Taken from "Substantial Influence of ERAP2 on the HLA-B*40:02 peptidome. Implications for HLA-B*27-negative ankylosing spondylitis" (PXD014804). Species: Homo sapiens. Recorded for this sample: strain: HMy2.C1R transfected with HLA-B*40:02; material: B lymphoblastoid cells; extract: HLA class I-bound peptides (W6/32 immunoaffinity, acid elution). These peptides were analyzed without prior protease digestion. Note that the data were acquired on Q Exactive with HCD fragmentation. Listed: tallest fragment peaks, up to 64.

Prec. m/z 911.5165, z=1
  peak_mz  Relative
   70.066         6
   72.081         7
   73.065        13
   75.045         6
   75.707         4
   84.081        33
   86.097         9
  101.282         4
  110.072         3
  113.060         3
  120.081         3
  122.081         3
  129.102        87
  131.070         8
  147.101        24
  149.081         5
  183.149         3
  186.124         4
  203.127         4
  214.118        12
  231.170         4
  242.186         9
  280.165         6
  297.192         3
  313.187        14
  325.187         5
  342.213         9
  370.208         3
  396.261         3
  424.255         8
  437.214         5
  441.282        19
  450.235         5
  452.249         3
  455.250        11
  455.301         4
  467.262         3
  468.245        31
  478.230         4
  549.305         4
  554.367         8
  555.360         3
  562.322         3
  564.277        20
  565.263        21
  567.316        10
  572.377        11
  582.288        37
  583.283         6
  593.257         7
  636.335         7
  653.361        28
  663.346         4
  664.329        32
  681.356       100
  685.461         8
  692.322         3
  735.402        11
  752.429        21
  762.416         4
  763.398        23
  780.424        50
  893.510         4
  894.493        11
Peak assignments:
ion	m/z
y2 +VL	231.17
y5 +KNV	572.38
y6 +I	685.46
b4	468.25
b5 +N	582.29
b6 +V	681.36
b7 +V	780.42
b4-H2O	450.24
b5-H2O	564.28
b5-NH3	565.26
b6-H2O	663.35
b6-NH3	664.33
b7-H2O	762.42
b7-NH3	763.40
a6	653.36
a7	752.43
prec-H2O	893.51
prec-NH3	894.49
int NV-CO	186.12
int NV	214.12
int IK	242.19
int NVV	313.19
int KNV	342.21
int KNVV	441.28
int IKNV	455.30
imm(V)	72.08
imm(K-NH3)	84.08
imm(L/I)	86.10
Possible identities:
#1 (-17.03)-QDIKNVVL - secure
Molecular formula: C41H70N10O13 | Mass error: -3.5 ppm | Explained intensity: 65% | Cleavages seen: 6 of 7 | Measured neutral mass: 910.509 Da